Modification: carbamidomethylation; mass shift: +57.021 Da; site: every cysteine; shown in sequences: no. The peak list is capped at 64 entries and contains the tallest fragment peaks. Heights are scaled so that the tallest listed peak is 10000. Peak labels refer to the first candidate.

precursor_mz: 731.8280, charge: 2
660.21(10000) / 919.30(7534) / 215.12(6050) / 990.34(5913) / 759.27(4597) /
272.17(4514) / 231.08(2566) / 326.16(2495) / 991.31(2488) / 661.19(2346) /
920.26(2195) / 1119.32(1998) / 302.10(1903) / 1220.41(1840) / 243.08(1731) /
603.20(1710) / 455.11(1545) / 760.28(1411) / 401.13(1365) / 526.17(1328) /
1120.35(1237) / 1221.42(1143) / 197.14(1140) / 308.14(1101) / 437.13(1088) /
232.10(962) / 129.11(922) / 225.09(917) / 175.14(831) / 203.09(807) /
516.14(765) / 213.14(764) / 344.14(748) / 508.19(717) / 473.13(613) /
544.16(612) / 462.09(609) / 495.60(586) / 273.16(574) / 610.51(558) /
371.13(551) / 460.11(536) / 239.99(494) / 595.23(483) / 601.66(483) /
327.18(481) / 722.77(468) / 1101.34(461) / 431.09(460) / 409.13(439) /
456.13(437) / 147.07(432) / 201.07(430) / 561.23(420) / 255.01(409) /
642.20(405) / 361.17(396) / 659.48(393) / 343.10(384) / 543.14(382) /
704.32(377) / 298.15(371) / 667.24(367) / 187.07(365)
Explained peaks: 175.14 (y1 +R) | 272.17 (y2 +P) | 401.13 (y3 +E) | 603.20 (y5 +SD) | 660.21 (y6 +G) | 759.27 (y7 +V) | 919.30 (y8 +C) | 460.11 (y8^2+) | 990.34 (y9 +A) | 495.60 (y9^2+) | 1119.32 (y10 +E) | 1220.41 (y11 +T) | 667.24 (y12^2+ +I) | 243.08 (b2 +EI) | 344.14 (b3 +T) | 473.13 (b4 +E) | 544.16 (b5 +A) | 704.32 (b6 +C) | 255.01 (y2-17) | 642.20 (y6-18) | 371.13 (y7-18^2+) | 1101.34 (y10-18) | 225.09 (b2-18) | 326.16 (b3-18) | 455.11 (b4-18) | 526.17 (b5-18) | 215.12 (a2) | 722.77 (p-18^2+) | 661.19 (y6 13C) | 760.28 (y7 13C) | 920.26 (y8 13C) | 991.31 (y9 13C) | 1120.35 (y10 13C) | 1221.42 (y11 13C)
Match: EITEACVGSDEPR (near certain)
Elemental formula: C58H95N17O25S
Theoretical neutral mass: 1461.6406 Da
Precursor mass error: +0.6 ppm
Matched intensity: 77%
Cleavages seen: 11 of 12
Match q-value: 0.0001
Protein match: Transcription initiation factor TFIID subunit 6 (Taf6, P49847)
Residues: 221-233

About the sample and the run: The study covers Drosophila melanogaster and Homo sapiens. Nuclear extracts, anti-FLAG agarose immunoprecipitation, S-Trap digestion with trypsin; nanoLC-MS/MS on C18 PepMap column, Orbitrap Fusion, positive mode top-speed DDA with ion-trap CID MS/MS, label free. Experimental condition: strain: S2. The protein sample was treated with trypsin for digestion. Data were collected on Orbitrap Fusion. MS2 resolution: low (0.5 m/z tolerance).